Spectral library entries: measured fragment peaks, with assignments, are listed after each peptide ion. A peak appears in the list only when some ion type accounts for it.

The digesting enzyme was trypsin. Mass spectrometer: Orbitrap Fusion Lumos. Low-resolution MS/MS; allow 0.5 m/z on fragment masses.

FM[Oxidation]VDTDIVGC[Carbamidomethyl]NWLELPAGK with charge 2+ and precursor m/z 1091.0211
129.10	15	y1-H2O
204.18	32	y2
295.17	59	b2
372.25	100	y4
394.22	19	b3
485.25	25	y5
509.09	23	b4
614.59	47	y6
725.55	17	b6
838.35	15	b7
Confidence: 99%

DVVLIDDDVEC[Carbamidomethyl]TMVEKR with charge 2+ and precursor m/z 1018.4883
175.20	15	y1
187.12	36	a2
215.11	75	b2
303.24	15	y2
314.22	100	b3
427.30	19	b4
432.33	6	y3
531.19	10	y4
763.31	9	y6
Confidence: 99%